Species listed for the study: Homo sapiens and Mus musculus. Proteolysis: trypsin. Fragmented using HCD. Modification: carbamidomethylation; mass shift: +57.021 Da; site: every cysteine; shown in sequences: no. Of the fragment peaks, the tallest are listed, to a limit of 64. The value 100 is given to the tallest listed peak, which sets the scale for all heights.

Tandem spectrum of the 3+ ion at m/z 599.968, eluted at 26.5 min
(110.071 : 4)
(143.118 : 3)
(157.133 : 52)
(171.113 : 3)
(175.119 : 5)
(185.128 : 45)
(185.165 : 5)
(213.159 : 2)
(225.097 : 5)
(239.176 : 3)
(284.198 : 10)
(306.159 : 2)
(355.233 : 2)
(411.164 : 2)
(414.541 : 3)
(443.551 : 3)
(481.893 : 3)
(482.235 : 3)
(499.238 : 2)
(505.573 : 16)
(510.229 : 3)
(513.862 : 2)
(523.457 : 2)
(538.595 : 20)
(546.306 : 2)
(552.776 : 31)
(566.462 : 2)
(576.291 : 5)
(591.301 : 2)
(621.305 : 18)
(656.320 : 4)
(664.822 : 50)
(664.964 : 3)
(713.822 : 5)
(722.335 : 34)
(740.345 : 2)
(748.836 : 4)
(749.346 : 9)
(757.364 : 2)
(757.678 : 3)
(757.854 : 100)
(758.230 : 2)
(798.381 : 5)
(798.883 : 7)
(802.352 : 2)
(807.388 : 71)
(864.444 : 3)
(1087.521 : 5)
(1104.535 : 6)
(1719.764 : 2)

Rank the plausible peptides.
ALVADSHPESERISMR
Confidence: firm

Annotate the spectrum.
ion	m/z
H immonium	110.07
internal VA-CO	143.12
a2	157.13
internal VA	171.11
y1	175.12
b2	185.13
internal LV-CO	185.17
internal LV	213.16
internal SH	225.10
b3	284.20
y2	306.16
b4	355.23
internal ADSH	411.16
y13³⁺	505.57
y14³⁺	538.60
y9²⁺	552.78
y15³⁺	576.29
y10²⁺	621.31
y11²⁺	664.82
y12-NH3²⁺	713.82
y12²⁺	722.34
y13-NH3²⁺	749.35
y13²⁺	757.85
y14-H2O²⁺	798.38
y14-H2O²⁺+i	798.88
y14²⁺	807.39
y9-NH3	1087.52
y9	1104.54